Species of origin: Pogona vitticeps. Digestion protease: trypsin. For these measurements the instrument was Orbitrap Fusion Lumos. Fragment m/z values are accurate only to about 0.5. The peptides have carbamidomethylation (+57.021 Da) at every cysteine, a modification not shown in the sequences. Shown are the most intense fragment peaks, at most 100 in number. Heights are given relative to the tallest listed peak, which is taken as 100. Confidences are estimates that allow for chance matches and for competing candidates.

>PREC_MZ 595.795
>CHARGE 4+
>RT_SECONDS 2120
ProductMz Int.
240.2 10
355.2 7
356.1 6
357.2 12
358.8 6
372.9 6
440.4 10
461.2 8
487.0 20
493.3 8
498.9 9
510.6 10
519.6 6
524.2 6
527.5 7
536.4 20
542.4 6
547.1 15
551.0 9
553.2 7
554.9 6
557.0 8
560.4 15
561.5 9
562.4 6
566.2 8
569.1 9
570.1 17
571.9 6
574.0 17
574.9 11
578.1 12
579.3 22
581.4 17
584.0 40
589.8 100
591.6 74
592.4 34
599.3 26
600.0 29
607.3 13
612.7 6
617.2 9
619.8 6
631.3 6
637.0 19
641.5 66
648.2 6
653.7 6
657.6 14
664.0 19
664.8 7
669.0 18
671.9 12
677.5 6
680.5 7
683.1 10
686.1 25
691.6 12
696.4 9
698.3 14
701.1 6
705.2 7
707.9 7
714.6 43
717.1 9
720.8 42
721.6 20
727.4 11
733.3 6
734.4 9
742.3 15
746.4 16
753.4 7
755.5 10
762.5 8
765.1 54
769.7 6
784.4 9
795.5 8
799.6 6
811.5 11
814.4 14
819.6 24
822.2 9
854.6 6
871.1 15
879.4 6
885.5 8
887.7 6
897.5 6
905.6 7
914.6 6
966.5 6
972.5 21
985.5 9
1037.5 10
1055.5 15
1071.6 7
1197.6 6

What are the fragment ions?
553.2 → y4
811.5 → y8
985.5 → y10 +SS
551.0 → y11^2 +D
1197.6 → y12 +P
599.3 → y12^2
746.4 → y23^3
765.1 → y24^3 +G
784.4 → b9
897.5 → b10 +L
1055.5 → b12 +SA
814.4 → b18^2
914.6 → b21^2 +GGS
536.4 → y4-NH3
879.4 → b10-H2O
966.5 → b11-H2O
698.3 → b15^2 or y21^3
742.3 → y15^2 or b16^2
871.1 → y18^2 or b20^2
1037.5 → b12-H2O or y21-H2O^2
591.6 → prec-H2O^4

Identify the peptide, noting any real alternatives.
* SGSGTHLGSLSAKPDSSGGGSLHQR (prob. 99%)

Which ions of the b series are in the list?
b9, b10, b12, b18 and b21.

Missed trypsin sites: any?
No.